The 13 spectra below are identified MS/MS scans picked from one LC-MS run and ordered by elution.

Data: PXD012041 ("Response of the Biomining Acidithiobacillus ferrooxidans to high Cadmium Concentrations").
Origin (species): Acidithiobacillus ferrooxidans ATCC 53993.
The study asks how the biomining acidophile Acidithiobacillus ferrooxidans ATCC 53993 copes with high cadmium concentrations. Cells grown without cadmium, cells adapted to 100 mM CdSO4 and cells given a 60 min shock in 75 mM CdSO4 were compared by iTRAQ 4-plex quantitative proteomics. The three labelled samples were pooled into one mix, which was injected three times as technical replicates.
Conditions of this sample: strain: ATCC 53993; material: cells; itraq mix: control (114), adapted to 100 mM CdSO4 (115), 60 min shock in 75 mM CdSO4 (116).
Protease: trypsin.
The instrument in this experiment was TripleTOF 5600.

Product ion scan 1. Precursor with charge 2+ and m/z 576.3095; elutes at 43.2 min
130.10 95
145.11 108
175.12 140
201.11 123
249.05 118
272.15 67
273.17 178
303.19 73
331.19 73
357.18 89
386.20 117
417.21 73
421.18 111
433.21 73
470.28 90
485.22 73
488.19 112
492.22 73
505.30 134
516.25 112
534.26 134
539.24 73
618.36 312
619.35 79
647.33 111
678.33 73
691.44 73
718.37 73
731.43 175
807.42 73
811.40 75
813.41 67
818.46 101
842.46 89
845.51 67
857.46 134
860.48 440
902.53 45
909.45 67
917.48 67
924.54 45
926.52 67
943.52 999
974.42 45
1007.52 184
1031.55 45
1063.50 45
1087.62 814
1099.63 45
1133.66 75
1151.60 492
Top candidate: [iTRAQ4plex]-M[Oxidation]EIIASATR
Posterior probability: 0.99
Annotation: y1 175.12 | y4-NH3 417.21 | b2 421.18 | y6 618.36 | y7 731.43 | y8-H2O 842.46 | y8 860.48

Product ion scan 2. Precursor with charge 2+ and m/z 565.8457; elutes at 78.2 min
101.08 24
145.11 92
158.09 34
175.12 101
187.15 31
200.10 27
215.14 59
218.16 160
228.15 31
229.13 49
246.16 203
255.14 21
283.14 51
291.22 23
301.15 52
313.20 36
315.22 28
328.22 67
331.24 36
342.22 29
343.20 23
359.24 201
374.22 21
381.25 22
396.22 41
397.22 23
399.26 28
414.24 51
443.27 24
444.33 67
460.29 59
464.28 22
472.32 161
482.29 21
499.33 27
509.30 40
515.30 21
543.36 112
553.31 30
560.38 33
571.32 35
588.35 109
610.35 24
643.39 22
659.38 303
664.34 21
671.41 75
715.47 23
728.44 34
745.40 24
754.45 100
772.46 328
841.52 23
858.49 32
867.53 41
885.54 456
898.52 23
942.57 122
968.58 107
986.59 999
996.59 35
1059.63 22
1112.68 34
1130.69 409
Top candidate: [iTRAQ4plex]-TLLAQTLAR
Posterior probability: 0.99
Annotation: tag ion 145.11 | y1-NH3 158.09 | y1 175.12 | int AQ 200.10 | int TL 215.14 | a1 218.16 | b1 246.16 | int AQT-H2O 283.14 | int AQT 301.15 | a2 331.24 | y3-NH3 342.22 | int QTL 343.20 | b2 359.24 | y4-NH3 443.27 | a3 444.33 | y4 460.29 | b3 472.32 | b4 543.36 | y5-NH3 571.32 | y5 588.35 | y6 659.38 | b5 671.41 | b6-H2O 754.45 | b6 772.46 | b7-H2O 867.53 | b7 885.54

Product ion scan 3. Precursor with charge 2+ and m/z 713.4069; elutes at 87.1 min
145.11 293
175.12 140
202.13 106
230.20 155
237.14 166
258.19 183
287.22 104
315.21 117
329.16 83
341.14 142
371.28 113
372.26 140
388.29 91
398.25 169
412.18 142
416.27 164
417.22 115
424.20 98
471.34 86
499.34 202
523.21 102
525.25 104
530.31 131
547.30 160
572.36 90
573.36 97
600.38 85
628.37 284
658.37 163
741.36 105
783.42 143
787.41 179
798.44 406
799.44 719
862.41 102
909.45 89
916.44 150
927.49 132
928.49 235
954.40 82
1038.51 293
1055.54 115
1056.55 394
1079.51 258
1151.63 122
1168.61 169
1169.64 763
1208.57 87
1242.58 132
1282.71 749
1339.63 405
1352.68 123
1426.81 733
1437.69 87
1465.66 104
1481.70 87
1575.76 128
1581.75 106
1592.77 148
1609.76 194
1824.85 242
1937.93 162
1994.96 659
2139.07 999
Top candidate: [iTRAQ4plex]-ILQEPENALVR
Posterior probability: 0.99
Annotation: y1 175.12 | a1 230.20 | b1 258.19 | b2 371.28 | a3 471.34 | b3 499.34 | y5 572.36 | a4 600.38 | b4 628.37 | y7 798.44 | y8 927.49 | y9-NH3 1038.51 | y9 1055.54 | y10 1168.61

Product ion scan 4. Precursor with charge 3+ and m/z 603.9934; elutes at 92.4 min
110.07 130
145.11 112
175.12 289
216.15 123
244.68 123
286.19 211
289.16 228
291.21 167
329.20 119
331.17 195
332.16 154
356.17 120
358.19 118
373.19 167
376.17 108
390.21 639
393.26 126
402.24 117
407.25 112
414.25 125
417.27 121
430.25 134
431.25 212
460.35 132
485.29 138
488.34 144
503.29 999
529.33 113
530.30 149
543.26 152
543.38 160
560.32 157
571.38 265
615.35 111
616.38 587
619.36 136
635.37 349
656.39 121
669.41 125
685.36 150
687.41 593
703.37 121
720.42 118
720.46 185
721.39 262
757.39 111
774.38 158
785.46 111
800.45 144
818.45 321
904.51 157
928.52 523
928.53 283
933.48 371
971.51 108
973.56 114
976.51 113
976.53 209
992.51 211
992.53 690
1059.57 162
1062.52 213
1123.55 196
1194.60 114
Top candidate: [iTRAQ4plex]-K[iTRAQ4plex]AM[Oxidation]LEDMAILTGGR
Posterior probability: 0.99
Annotation: tag ion 145.11 | y1 175.12 | b2++ 244.68 | y3 289.16 | y4-NH3 373.19 | y4 390.21 | b5-H2O++ 430.25 | a2 460.35 | y5-H2O 485.29 | b2 488.34 | y5 503.29 | b3-CH4SO 571.38 | y6 616.38 | b3 635.37 | y7-H2O 669.41 | y7 687.41 | y8-H2O 800.45 | y8 818.45 | b6-CH4SO 928.53 | y9 933.48 | b6 992.53 | b7-CH4SO 1059.57 | y10 1062.52 | b8 1194.60

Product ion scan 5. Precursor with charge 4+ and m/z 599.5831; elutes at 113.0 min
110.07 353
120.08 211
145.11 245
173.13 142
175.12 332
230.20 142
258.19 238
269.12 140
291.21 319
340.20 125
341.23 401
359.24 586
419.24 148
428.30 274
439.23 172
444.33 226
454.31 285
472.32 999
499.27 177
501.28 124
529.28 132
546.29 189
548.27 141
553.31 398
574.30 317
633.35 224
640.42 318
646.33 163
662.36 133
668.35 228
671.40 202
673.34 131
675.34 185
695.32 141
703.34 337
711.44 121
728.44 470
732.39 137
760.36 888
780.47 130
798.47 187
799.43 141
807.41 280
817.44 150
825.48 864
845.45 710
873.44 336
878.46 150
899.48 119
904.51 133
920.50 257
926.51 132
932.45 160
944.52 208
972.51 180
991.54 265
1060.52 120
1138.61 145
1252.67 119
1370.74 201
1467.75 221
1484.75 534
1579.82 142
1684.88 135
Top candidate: [iTRAQ4plex]-ITIPAASINTNFALRDQHLR
Posterior probability: 0.99
Annotation: H immonium 110.07 | F immonium 120.08 | tag ion 145.11 | y1 175.12 | a1 230.20 | b1 258.19 | b2-H2O 341.23 | b2 359.24 | a3 444.33 | b3-H2O 454.31 | b3 472.32 | y4 553.31 | b5 640.42 | y5 668.35 | b6 711.44 | b7-H2O 780.47 | b7 798.47 | y13++ 799.43 | y6-NH3 807.41 | y15++ 878.46 | y7-NH3 920.50 | y8-NH3 991.54 | y9-NH3 1138.61 | y10-NH3 1252.67 | y11 1370.74 | y12-NH3 1467.75 | y12 1484.75 | y13-H2O 1579.82 | y14 1684.88

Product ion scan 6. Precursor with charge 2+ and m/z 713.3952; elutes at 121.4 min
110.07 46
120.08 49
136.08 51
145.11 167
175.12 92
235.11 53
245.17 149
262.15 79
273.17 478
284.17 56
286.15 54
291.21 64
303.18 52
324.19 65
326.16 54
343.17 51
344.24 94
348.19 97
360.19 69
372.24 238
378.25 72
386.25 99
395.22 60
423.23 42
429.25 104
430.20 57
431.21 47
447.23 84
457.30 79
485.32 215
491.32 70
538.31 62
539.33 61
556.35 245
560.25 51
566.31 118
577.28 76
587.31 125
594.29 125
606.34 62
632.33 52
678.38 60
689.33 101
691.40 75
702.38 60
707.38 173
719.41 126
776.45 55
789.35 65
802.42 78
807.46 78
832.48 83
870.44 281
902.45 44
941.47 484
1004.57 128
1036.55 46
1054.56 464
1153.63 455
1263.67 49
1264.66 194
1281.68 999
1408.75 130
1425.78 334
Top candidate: [iTRAQ4plex]-QVLAYLFSGQR
Posterior probability: 0.99
Annotation: F immonium 120.08 | Y immonium 136.08 | tag ion 145.11 | y1 175.12 | int AY 235.11 | a1 245.17 | b1 273.17 | y2-NH3 286.15 | y2 303.18 | y3-NH3 343.17 | a2 344.24 | int LAY 348.19 | y3 360.19 | b2 372.24 | y4-NH3 430.20 | y4 447.23 | b3 485.32 | b4-NH3 539.33 | b4 556.35 | y5-NH3 577.28 | y5 594.29 | b5-NH3 702.38 | y6 707.38 | b5 719.41 | b6 832.48 | y7 870.44 | y8 941.47 | y9-H2O 1036.55 | y9 1054.56 | y10 1153.63 | p 1425.78

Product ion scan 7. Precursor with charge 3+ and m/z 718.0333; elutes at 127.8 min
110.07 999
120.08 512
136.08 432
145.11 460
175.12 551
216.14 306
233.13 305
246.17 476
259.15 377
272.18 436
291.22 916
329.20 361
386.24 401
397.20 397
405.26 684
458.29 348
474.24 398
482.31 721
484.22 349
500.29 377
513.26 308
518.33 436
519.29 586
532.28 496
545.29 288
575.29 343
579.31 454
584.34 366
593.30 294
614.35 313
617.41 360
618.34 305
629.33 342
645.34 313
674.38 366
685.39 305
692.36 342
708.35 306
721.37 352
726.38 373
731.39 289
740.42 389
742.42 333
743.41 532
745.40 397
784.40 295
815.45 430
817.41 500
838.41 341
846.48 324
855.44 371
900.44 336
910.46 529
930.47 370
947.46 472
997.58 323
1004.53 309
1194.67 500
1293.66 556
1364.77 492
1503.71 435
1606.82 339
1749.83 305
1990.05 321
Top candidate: [iTRAQ4plex]-NPYEFTK[iTRAQ4plex]EFEGFVTR
Posterior probability: 0.90
Annotation: F immonium 120.08 | Y immonium 136.08 | tag ion 145.11 | y1 175.12 | b1 259.15 | y8-NH3++ 484.22 | y5 579.31 | y6 708.35 | y12++ 817.41 | y7-NH3 838.41 | y7 855.44 | y14++ 947.46

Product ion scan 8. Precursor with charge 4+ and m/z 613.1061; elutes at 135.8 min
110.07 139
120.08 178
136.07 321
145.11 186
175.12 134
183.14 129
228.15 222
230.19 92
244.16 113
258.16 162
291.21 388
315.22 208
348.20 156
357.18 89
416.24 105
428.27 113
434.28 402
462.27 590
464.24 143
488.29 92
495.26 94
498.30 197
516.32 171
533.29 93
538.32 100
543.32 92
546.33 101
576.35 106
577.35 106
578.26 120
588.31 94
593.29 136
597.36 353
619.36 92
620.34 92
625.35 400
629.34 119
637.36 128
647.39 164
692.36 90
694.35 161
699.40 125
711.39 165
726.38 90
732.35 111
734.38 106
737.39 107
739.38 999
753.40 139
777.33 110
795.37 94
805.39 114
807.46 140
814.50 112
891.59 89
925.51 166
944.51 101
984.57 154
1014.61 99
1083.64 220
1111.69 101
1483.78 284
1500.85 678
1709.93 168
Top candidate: [iTRAQ4plex]-LGFYNPIGAVAELRIDK[iTRAQ4plex]ER
Posterior probability: 0.90
Annotation: F immonium 120.08 | Y immonium 136.07 | tag ion 145.11 | y1 175.12 | b2 315.22 | a3 434.28 | b3 462.27 | int LRID 498.30 | y3 576.35 | b4 625.35 | y9++ 637.36 | a5 711.39 | b5 739.38 | y13++ 807.46 | y12 1500.85

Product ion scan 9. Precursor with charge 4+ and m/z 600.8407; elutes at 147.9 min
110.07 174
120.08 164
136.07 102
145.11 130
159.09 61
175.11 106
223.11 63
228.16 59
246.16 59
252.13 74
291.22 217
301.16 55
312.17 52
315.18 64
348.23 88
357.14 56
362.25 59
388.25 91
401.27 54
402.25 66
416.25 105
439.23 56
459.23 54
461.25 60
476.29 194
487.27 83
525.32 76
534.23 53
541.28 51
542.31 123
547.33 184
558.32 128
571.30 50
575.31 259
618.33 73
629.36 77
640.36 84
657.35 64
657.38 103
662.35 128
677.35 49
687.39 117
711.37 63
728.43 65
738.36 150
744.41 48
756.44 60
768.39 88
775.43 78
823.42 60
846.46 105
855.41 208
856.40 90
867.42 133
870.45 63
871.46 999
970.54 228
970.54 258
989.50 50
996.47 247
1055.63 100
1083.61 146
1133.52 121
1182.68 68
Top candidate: [iTRAQ4plex]-RAEGVVDVLVTSAIALDAGQK[iTRAQ4plex]
Posterior probability: 0.99
Annotation: tag ion 145.11 | y1 291.22 | y2-NH3 402.25 | y3 476.29 | b4-NH3 541.28 | b9++ 542.31 | y4 547.33 | b4 558.32 | b5-NH3 640.36 | b5 657.38 | y5 662.35 | b6 756.44 | y6 775.43 | y7 846.46 | b7 871.46 | b8 970.54 | b9 1083.61 | b10 1182.68

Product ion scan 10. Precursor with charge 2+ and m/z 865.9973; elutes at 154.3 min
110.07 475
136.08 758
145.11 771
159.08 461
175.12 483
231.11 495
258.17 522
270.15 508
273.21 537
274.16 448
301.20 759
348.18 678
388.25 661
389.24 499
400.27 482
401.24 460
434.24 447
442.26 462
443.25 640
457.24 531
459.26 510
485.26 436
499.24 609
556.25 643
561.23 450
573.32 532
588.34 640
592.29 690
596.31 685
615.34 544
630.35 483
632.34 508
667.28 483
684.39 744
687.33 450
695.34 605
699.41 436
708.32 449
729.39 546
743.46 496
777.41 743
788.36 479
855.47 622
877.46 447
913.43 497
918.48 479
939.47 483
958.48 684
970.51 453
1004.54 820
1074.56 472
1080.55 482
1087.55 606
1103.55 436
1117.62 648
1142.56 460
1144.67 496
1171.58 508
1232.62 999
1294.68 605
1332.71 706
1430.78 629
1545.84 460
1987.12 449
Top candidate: [iTRAQ4plex]-GVVVDIESTVQAITR
Posterior probability: 0.90
Annotation: tag ion 145.11 | y1 175.12 | a2 273.21 | b2 301.20 | b3 400.27 | y4-NH3 443.25 | y5 588.34 | y9 1004.54 | y10 1117.62 | y11 1232.62 | y13 1430.78

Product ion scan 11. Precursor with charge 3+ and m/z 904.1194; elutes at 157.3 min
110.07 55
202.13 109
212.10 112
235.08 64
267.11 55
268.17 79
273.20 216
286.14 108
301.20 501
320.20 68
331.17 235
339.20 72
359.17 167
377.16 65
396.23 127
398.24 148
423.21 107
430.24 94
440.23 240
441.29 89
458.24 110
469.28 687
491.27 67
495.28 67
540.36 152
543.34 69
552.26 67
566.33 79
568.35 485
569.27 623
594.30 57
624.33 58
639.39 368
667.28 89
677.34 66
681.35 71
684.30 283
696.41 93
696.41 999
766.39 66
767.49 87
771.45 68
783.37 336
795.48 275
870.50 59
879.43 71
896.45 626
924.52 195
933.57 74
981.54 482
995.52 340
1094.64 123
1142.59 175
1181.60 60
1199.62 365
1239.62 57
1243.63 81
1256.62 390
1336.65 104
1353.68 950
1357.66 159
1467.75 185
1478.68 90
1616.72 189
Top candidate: [iTRAQ4plex]-GVPAVAGVEGLC[Methylthio]NPGGFVLVDEHQR
Posterior probability: 0.99
Annotation: H immonium 110.07 | b1 202.13 | int NP 212.10 | int VPA 268.17 | a2 273.20 | b2 301.20 | int PAVA 339.20 | int PGGF 359.17 | b3 398.24 | y3-NH3 423.21 | y3 440.23 | a4 441.29 | int PGGFV 458.24 | b4 469.28 | y4-NH3 552.26 | b5 568.35 | y4 569.27 | b6 639.39 | y5-NH3 667.28 | y12++ 677.34 | y5 684.30 | b7 696.41 | a8 767.49 | y6 783.37 | b8 795.48 | y7-NH3 879.43 | y7 896.45 | b9 924.52 | b10 981.54 | y8 995.52 | b11 1094.64 | y9 1142.59 | y10-H2O 1181.60 | y10 1199.62 | y11-NH3 1239.62 | b12 1243.63 | y11 1256.62 | y12-NH3 1336.65 | y12 1353.68 | b13 1357.66 | y13 1467.75 | y14 1616.72

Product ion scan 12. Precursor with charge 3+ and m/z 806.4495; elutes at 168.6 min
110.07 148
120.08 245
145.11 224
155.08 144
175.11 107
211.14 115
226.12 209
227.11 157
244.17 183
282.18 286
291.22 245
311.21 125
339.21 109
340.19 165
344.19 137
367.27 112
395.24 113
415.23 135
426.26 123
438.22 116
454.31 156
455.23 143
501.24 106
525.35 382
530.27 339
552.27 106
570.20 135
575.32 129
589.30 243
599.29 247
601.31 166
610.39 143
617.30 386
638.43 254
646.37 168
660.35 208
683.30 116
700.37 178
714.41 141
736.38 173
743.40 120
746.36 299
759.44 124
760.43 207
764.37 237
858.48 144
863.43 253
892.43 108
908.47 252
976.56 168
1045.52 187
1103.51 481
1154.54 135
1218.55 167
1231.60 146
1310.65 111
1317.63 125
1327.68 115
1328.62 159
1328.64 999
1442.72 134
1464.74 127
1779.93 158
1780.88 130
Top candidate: [iTRAQ4plex]-VPLALPGALLPGEHC[Methylthio]IATSVLR
Posterior probability: 0.90
Annotation: H immonium 110.07 | tag ion 145.11 | int PGA 226.12 | b1 244.17 | int PLA 282.18 | b3 454.31 | b4 525.35 | b5 638.43 | y8 908.47 | y9 1045.52 | y11 1231.60 | y12-H2O 1310.65 | y12 1328.64 | y17 1779.93

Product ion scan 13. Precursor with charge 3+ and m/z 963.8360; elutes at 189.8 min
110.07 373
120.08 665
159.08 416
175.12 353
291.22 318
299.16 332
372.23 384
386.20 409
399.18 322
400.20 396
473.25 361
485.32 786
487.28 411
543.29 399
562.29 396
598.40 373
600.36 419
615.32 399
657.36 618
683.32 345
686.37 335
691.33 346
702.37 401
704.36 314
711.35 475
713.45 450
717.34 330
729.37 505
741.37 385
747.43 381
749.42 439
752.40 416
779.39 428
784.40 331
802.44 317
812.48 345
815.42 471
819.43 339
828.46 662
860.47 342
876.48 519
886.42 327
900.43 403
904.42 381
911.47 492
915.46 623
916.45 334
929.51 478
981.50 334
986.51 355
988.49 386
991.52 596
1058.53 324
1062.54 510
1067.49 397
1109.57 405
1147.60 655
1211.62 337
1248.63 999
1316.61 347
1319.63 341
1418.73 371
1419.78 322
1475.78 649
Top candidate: [iTRAQ4plex]-NILLDDTFAPGIGGIWADEILFQAR
Posterior probability: 0.99
Annotation: F immonium 120.08 | y1 175.12 | b2 372.23 | b3 485.32 | b4 598.40 | y13-H2O++ 729.37 | b6 828.46 | y7 876.48 | b7 929.51 | y8 991.52 | y9 1062.54 | b9 1147.60 | y10 1248.63 | y12 1418.73 | y13 1475.78